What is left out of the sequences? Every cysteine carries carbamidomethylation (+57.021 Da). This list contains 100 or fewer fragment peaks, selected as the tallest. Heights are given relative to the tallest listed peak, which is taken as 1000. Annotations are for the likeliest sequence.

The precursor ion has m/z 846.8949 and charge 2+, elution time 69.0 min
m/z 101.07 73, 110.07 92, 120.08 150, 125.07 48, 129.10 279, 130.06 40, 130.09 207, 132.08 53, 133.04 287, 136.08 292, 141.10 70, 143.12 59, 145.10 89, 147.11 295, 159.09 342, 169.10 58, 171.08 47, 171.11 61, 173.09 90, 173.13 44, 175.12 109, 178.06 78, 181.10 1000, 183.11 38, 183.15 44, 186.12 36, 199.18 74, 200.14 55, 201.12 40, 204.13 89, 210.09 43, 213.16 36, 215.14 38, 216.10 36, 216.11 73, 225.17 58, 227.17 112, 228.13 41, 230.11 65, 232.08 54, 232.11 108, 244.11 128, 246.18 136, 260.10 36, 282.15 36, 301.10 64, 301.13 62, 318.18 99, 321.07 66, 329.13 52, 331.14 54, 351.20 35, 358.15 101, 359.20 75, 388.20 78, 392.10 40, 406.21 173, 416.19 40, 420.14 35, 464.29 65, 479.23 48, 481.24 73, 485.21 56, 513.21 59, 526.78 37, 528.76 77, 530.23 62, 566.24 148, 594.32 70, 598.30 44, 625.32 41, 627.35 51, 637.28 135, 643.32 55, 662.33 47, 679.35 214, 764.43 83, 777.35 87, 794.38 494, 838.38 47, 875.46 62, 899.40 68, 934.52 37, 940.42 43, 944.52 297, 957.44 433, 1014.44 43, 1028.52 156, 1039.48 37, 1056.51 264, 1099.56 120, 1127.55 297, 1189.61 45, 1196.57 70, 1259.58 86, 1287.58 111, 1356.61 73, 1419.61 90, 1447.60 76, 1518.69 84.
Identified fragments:
ion	m/z
y1 +K	147.11
y2 +V	246.18
y3 +C	406.21
y4 +C	566.24
y5 +A	637.28
y8 +DYV	1014.44
b5	679.35
b6 +D	794.38
b7 +Y	957.44
b7(2+)	479.23
b8 +V	1056.51
b8(2+)	528.76
b9 +A	1127.55
b10 +C	1287.58
b11 +C	1447.60
y1-H2O	129.10
y1-NH3	130.09
y3-H2O	388.20
b5-NH3	662.33
b6-NH3	777.35
b7-NH3	940.42
b8-NH3	1039.48
a8	1028.52
a9	1099.56
a10	1259.58
a11	1419.61
precursor-NH3(2+)	838.38
internal VAC	331.14
internal ACC	392.10
internal CCV	420.14
imm. F	120.08
imm. C(cam)	133.04
imm. Y	136.08
Interpretation: RIFFDDYVACCVK
Match confidence: 99%
Modified residues: only the fixed ones
Elemental formula: C76H113N19O21S2
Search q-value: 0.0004
Precursor neutral mass: 1691.775 Da
Residues whose order the peaks leave open: R1-D5

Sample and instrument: The study covers Mycobacterium tuberculosis and Homo sapiens. Protein digestion was performed with trypsin. Data were collected with HCD fragmentation on Q Exactive.